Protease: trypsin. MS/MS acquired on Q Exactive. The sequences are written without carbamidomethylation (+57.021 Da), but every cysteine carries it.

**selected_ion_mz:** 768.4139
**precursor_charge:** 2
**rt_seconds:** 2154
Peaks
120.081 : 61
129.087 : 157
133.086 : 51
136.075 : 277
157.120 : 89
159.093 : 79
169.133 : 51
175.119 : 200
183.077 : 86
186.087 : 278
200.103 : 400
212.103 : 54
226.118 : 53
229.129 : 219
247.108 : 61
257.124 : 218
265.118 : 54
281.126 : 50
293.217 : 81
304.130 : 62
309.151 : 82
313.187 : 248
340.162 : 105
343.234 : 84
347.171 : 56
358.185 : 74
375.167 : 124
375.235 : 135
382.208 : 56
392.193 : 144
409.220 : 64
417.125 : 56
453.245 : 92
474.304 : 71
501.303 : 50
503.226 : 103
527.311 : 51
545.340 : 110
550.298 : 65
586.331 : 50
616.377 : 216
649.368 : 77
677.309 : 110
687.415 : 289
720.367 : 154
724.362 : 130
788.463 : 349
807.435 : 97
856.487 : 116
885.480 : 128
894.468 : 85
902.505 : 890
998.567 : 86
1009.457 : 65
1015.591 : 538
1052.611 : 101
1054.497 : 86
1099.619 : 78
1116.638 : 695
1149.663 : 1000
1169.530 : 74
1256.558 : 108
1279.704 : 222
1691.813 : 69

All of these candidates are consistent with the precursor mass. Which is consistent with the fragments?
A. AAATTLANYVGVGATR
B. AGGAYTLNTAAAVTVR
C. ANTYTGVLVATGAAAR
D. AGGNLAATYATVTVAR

Candidate B. Counting the matched b and y ions gives 1 for A, 13 for B, 2 for C and 3 for D.

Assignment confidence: 99%
Peak identities:
mz,ion
902.505,y9+
1116.638,y11+
1015.591,y10+
788.463,y8+
687.415,y7+
186.087,b3+
136.075,imm. Y
313.187,int. AAAV
1279.704,y12+
229.129,a4+
257.124,b4+
616.377,y6+
175.119,y1+
375.235,y3+
885.480,y9-NH3+
545.340,y5+
503.226,b6-H2O+
998.567,y10-NH3+
1099.619,y11-NH3+
474.304,y4+
247.108,int. YT-H2O
265.118,int. YT
Probable second peptide in the scan: ALPSDCGITVDYAR (2+, m/z 769.37): y3+ 409.220, y6+ 724.362, y8+ 894.468, y9+ 1054.497, y10+ 1169.530, y11+ 1256.558